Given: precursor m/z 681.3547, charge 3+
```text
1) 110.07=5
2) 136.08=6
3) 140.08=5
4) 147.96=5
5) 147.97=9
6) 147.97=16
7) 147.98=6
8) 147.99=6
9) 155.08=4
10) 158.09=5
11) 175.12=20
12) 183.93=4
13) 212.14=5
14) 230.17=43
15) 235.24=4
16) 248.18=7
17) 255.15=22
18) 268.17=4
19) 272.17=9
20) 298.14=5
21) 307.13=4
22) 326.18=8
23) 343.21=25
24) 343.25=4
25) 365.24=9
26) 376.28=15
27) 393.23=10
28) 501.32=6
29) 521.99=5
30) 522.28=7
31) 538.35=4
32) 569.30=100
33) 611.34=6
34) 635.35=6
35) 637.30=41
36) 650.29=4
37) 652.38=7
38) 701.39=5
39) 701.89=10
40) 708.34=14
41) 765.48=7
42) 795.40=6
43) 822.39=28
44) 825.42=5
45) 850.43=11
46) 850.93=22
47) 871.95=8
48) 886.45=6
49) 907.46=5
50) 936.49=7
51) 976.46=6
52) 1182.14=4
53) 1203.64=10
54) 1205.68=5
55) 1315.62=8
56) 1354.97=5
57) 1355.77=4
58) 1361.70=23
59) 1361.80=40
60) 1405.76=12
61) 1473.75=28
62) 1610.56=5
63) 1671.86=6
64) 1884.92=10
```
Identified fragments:
175.12 → y1 +R
272.17 → y2 +P
343.21 → y3 +A
569.30 → y5 +PE
1405.76 → y13
825.42 → y15++ +ED
393.23 → b1 +(+229.16)-Y
522.28 → b2 +E
637.30 → b3 +D
708.34 → b4 +A
822.39 → b5 +N
976.46 → b7 +PG
1473.75 → b11
850.43 → b13++ +PE
158.09 → y1-NH3
255.15 → y2-NH3
326.18 → y3-NH3
936.49 → y8-NH3
1203.64 → y11-NH3
365.24 → a1
155.08 → int. PG
268.17 → int. PGL
298.14 → int. PEA
652.38 → int. PGLLRD
136.08 → Y immonium
230.17 → intact tag
Best candidate: (+229.16)-YEDANPGLLRDPEAPR - secure, 99%
Modified residues: a TMT 6/10/11-plex tag on the N-terminus
Theoretical neutral mass: 2041.0432 Da
Precursor error: -0.4 ppm
Bond coverage: 10 of 15
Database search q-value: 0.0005
Order not shown by the fragments: P6-G7, L8-D11, P12-E13

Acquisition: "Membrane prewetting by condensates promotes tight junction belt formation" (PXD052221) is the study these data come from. Material from Canis lupus familiaris was analysed. Time-resolved APEX2 proximity proteomics of ZO-1 in MDCK-II cells after a calcium switch, to follow how tight junction composition changes during belt assembly. Samples are compared with the calcium-depleted state (time zero) using TMT10plex labelling. The proteins were cleaved with trypsin. Note that the instrument was Orbitrap Fusion Lumos.